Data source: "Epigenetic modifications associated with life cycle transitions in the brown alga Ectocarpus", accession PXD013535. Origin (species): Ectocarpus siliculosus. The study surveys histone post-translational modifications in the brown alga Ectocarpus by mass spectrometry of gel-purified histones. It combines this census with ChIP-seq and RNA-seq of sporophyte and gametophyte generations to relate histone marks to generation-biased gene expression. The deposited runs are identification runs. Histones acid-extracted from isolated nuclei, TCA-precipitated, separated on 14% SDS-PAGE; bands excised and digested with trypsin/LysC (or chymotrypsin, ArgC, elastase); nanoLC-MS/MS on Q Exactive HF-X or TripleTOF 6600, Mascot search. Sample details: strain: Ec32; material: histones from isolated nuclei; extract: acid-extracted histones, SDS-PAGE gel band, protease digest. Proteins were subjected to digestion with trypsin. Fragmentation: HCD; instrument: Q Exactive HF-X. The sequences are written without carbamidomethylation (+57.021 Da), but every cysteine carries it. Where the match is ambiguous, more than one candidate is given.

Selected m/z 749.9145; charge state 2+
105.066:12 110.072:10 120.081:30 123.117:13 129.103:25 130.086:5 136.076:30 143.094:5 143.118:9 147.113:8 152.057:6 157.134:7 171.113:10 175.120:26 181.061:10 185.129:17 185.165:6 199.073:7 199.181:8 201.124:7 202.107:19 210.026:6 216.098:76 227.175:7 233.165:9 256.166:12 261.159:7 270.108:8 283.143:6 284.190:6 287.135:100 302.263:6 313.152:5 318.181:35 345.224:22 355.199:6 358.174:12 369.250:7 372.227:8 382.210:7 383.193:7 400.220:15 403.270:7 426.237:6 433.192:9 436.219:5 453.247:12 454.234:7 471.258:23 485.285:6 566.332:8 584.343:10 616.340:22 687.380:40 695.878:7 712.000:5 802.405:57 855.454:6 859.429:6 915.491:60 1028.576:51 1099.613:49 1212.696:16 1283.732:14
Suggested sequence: SQALALLDAGVDAVR
Confidence: confident, 99%
Elemental formula: C64H111N19O22 | Calculated monoisotopic mass: 1497.8151 Da | Mass error: -0.4 ppm | Source protein: CBS domain-containing protein (Esi_0060_0117, D8LQV3) | Residues whose order the peaks leave open: S1-Q2, G10-D12, A13-V14
Assignments: 175.12 [y1], 345.22 [y3], 616.34 [y6], 687.38 [y7], 802.41 [y8], 915.49 [y9], 1028.58 [y10], 1099.61 [y11], 1212.70 [y12], 1283.73 [y13], 216.10 [b2], 287.14 [b3], 400.22 [b4], 471.26 [b5], 584.34 [b6], 199.07 [b2-NH3], 270.11 [b3-NH3], 382.21 [b4-H2O], 383.19 [b4-NH3], 453.25 [b5-H2O], 454.23 [b5-NH3], 566.33 [b6-H2O], 372.23 [a4], 143.12 [AV-CO internal], 157.13 [AL-CO internal], 171.11 [AV internal], 185.13 [AL internal], 199.18 [LL-CO internal], 227.18 [LL internal], 256.17 [ALA internal], 369.25 [ALAL internal]